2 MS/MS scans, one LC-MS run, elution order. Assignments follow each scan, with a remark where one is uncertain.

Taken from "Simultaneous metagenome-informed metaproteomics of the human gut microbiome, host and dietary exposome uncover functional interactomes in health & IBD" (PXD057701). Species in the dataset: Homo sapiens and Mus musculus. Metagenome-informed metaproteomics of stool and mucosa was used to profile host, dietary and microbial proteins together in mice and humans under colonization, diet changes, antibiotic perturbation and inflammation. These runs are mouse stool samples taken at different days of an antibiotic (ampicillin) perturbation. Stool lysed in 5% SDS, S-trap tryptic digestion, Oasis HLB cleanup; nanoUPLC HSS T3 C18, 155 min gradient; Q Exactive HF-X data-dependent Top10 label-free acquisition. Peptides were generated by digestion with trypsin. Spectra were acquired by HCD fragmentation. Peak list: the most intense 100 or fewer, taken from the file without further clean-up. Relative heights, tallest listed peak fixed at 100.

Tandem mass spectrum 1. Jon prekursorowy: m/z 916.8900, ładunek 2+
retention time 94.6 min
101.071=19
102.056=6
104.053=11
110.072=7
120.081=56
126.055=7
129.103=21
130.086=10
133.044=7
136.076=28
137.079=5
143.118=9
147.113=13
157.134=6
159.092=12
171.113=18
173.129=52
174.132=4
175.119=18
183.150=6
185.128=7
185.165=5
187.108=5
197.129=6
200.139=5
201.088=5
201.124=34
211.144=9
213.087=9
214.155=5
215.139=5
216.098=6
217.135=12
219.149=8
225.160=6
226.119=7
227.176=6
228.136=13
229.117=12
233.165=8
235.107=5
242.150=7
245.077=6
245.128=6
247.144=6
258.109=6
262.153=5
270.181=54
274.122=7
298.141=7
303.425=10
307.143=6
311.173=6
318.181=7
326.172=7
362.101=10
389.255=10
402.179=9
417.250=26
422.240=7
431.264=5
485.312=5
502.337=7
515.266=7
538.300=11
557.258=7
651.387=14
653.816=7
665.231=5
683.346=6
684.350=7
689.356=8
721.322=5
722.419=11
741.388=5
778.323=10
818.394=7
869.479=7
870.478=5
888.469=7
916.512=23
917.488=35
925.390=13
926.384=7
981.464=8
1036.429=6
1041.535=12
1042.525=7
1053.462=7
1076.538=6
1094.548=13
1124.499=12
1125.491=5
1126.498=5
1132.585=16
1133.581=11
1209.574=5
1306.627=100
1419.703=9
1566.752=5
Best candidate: TVMDDFAQFLD(-h2o)TC(cam)C(cam)K [uncertain]; or TVMDDFAQFLDT(-h2o)C(cam)C(cam)K [outside chance]
Too few site-determining ions to place the modification firmly.
Neutral mass: 1831.765 Da
What each peak is (first sequence): F immonium = 120.081 | a2 = 173.129 | b2 = 201.124 | y1-H2O = 129.103 | Q immonium = 101.071 | y1 = 147.113 | y7 = 925.390 | y9 = 1124.499 | M immonium = 104.053 | internal MDD = 362.101 | y6 = 778.323 | y1-NH3 = 130.086 | C(cam) immonium = 133.044 | y8 = 1053.462 | y8-NH3 = 1036.429 | y2 = 307.143 | y5 = 665.231 | a2 M+1 = 174.132

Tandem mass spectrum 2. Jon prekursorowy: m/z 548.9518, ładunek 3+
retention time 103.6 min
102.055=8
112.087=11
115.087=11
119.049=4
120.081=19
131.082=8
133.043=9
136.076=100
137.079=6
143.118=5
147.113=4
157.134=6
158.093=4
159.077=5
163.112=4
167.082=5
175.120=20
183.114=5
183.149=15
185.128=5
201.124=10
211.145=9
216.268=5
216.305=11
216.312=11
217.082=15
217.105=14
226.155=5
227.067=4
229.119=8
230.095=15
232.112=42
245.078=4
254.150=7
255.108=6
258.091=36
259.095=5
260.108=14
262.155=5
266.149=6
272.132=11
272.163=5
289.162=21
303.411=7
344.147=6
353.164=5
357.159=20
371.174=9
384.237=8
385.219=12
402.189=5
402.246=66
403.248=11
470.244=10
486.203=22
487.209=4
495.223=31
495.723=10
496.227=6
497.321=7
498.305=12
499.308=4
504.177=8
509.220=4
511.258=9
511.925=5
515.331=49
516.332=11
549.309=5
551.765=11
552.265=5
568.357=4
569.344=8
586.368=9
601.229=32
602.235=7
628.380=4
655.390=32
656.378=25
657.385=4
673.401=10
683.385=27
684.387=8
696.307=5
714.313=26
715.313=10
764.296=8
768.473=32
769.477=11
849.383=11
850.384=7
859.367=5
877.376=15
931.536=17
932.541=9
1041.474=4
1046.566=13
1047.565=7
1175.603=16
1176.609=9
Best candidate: LPC(cam)VEDYLS(-h2o)AILNR [probable]
Modified residues: carbamidomethylation on C3 and dehydration on S9
Monoisotopic mass: 1643.8341 Da
Neutral mass: 1643.834 Da
Residues whose order the peaks leave open: none
What each peak is: Y immonium = 136.076 | y3 = 402.246 | y4 = 515.331 | internal C(cam)V-CO = 232.112 | internal PC(cam) = 258.091 | y7 = 768.473 | internal PC(cam)VED = 601.229 | y6 = 655.390 | b6 = 714.313 | internal PC(cam)VE = 486.203 | y2 = 289.162 | y1 = 175.120 | internal PC(cam)V = 357.159 | y8 = 931.536 | y10 = 1175.603 | b7 = 877.376 | a2 = 183.149 | internal ED-CO = 217.082 | internal PC(cam)-CO = 230.095 | internal C(cam)V = 260.108 | y9 = 1046.566 | y3-NH3 = 385.219 | y4-NH3 = 498.305 | y3 M+1 = 403.248 | y7 M+1 = 769.477 | a7 = 849.383 | y4 M+1 = 516.332 | R-NH3 immonium = 112.087 | b6 M+1 = 715.313 | internal VE-CO = 201.124 | b4 = 470.244 | y5 = 586.368 | y10 M+1 = 1176.609 | y13^3 = 511.258 | b2 = 211.145 | C(cam) immonium = 133.043 | b3 = 371.174 | y8 M+1 = 932.541 | y5-NH3 = 569.344 | internal C(cam)VED = 504.177 | internal PC(cam)VEDY = 764.296 | y3-H2O = 384.237 | E immonium = 102.055 | internal VE = 229.119 | internal PC(cam)VED M+1 = 602.235 | y9 M+1 = 1047.565 | y4-H2O = 497.321 | a7 M+1 = 850.384 | internal LS(-h2o)A = 254.150 | internal VED = 344.147 | internal AI-CO = 157.134 | Y immonium M+1 = 137.079 | b3-H2O = 353.164 | internal LS(-h2o) = 183.114 | b7-H2O = 859.367 | b6-H2O = 696.307 | internal PC(cam) M+1 = 259.095 | internal AI = 185.128 | b9-H2O = 1041.474 | y1-NH3 = 158.093 | internal ED = 245.078 | internal PC(cam)VE M+1 = 487.209 | internal ED-H2O = 227.067 | y4-NH3 M+1 = 499.308